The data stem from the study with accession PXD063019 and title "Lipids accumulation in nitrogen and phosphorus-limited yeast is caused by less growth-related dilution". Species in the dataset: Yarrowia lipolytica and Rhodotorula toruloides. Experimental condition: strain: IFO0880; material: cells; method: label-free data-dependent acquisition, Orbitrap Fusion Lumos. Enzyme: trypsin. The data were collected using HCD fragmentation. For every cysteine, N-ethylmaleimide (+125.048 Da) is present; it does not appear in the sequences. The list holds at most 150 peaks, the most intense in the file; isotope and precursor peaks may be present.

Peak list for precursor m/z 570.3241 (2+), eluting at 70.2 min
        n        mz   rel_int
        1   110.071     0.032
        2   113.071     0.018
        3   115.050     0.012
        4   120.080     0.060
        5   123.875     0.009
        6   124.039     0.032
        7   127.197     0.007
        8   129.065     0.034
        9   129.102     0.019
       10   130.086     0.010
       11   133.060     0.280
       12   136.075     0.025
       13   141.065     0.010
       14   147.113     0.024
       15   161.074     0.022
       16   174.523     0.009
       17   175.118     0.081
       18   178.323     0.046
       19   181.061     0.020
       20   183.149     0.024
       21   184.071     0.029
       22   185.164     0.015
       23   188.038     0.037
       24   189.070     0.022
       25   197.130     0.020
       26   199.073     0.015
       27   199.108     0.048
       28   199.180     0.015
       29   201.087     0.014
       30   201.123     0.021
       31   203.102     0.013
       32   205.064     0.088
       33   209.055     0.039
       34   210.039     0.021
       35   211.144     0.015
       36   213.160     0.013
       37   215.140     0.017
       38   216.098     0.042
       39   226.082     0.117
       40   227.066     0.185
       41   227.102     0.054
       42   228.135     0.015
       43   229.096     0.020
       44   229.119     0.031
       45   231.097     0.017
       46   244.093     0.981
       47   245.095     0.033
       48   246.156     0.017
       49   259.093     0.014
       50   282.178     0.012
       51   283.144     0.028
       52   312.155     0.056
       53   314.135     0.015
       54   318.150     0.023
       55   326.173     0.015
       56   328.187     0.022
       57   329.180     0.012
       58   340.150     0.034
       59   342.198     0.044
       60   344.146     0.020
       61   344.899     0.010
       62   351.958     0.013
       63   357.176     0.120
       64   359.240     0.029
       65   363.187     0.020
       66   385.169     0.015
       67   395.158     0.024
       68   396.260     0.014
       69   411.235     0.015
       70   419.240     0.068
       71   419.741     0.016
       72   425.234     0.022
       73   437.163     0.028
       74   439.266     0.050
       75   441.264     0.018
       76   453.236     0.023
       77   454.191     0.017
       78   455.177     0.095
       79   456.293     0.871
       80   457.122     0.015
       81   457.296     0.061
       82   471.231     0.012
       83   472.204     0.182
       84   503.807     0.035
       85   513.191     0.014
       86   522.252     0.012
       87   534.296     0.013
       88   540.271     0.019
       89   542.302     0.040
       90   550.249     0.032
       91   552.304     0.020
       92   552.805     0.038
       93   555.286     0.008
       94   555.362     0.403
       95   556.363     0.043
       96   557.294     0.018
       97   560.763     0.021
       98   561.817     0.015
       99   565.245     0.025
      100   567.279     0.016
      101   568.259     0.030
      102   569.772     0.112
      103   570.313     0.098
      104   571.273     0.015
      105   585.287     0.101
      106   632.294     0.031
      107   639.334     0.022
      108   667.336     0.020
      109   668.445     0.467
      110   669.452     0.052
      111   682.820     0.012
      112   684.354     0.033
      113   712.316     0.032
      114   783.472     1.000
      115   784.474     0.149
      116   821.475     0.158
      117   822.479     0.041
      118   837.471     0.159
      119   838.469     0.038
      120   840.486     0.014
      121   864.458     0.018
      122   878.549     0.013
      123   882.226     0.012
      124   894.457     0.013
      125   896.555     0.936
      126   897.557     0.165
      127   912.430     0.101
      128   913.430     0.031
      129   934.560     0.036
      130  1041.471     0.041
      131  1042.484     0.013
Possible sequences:
- DQLDLVPLAR | very high
Modifications: none | Theoretical neutral mass: 1138.6346 Da | Error: -0.9 ppm | Backbone bonds with an ion: 8 of 9 | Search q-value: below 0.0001 | Neutral mass: 1138.634 Da
Annotated peaks:
y1 175.118
y2 246.156
y3 359.240
y4 456.293
y5 555.362
y6 668.445
y7 783.472
y8 896.555
b2 244.093
b3 357.176
b4 472.204
b5 585.287
b6 684.354
y4-NH3 439.266
y8-H2O 878.549
y9-H2O^2+ 503.807
b2-H2O 226.082
b2-NH3 227.066
b3-NH3 340.150
b4-H2O 454.191
b4-NH3 455.177
b5-H2O 567.279
b5-NH3 568.259
a2 216.098
a3 329.180
a5 557.294
int(PL-CO) 183.149
int(LV-CO) 185.164
int(VP) 197.130
int(LD-CO) 201.123
int(PL) 211.144
int(LV) 213.160
int(LD) 229.119
int(DLV) 328.187
b2 M+1 245.095
y4 M+1 457.296
y5 M+1 556.363
y6 M+1 669.452
y7 M+1 784.474
y8 M+1 897.557